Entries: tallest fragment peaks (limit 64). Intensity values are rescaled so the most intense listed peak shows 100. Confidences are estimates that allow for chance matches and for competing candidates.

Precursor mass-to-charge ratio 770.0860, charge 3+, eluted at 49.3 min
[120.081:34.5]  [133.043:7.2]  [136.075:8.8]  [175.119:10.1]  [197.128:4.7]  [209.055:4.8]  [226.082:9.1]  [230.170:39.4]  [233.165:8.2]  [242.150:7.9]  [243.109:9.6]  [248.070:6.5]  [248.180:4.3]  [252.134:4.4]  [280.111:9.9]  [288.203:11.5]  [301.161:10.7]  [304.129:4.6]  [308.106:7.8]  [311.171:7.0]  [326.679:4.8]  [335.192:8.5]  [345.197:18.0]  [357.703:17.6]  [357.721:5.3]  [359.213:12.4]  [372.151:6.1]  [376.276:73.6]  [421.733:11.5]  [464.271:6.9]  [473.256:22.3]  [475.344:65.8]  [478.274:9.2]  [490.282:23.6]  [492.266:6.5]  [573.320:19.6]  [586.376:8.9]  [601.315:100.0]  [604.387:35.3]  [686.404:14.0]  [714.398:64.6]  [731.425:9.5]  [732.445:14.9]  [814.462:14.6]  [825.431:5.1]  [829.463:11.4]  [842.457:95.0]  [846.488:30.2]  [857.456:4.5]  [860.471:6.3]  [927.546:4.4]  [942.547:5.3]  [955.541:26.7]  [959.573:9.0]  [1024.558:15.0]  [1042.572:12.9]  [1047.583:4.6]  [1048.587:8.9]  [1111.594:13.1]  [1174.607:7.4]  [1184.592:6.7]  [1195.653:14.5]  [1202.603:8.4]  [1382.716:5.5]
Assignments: 601.315 is b3, 842.457 is b5, 376.276 is y1, 475.344 is y2, 714.398 is b4, 230.170 is intact tag, 604.387 is y3, 120.081 is imm(F), 846.488 is y5, 955.541 is b6, 473.256 is b2, 573.320 is a3, 1024.558 is b7-H2O, 732.445 is y4, 814.462 is a5, 686.404 is a4, 1042.572 is b7, 359.213 is b1, 829.463 is y5-NH3, 280.111 is int(C(cam)F-CO), 243.109 is int(NQ), 959.573 is y6, 586.376 is y3-H2O, 1202.603 is b8, 242.150 is int(QL), 308.106 is int(C(cam)F), 1174.607 is a8, 133.043 is imm(C(cam)), 1184.592 is b8-H2O, 248.070 is int(SC(cam)), 372.151 is int(NQE), 942.547 is y6-NH3, 357.721 is y4-H2O++, 825.431 is b5-NH3, 927.546 is a6
Peptide candidates:
#1 (tmt)-ENQLQLSC(cam)FINQEVK(tmt) - confident
Modifications: a TMT 6/10/11-plex tag on the N-terminus, carbamidomethylation on C8 and a TMT 6/10/11-plex tag on K15; Molecular formula: C95[13C]8H168N24[15N]2O31S; Precursor mass error: +2.7 ppm; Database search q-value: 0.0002; Species: Rattus norvegicus; Order not shown by the fragments: none

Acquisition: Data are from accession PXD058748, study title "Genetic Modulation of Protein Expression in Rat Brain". The sample was prepared from Rattus norvegicus. Sample conditions: material: whole brain. Enzymatic digestion was performed using trypsin. Spectra from Orbitrap Fusion, fragmentation method HCD.